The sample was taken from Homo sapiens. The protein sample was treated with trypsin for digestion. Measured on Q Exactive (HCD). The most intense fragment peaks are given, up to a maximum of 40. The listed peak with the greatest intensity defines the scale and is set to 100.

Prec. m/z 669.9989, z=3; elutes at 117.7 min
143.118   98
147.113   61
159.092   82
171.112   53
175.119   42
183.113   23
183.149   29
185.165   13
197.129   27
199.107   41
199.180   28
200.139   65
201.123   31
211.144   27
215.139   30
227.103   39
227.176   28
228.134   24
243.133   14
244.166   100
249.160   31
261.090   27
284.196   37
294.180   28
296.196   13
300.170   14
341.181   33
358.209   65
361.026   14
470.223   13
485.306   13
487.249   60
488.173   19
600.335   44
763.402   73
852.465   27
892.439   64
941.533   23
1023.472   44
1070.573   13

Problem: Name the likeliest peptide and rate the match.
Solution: GIIWGEDTLMEYLENPK 0.99

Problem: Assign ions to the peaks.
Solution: y2 at 244.166, a2 at 143.118, imm W at 159.092, y6 at 763.402, y3 at 358.209, y7 at 892.439, y1 at 147.113, y4 at 487.249, b2 at 171.112, y5 at 600.335, y8 at 1023.472, b3 at 284.196, y3-NH3 at 341.181, int. TL at 215.139, int. II-CO at 199.180, int. II at 227.176, int. ME at 261.090, int. TL-H2O at 197.129, int. WGED at 488.173, int. IW at 300.170, int. LE at 243.133, y4-NH3 at 470.223

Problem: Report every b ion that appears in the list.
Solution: b2 and b3.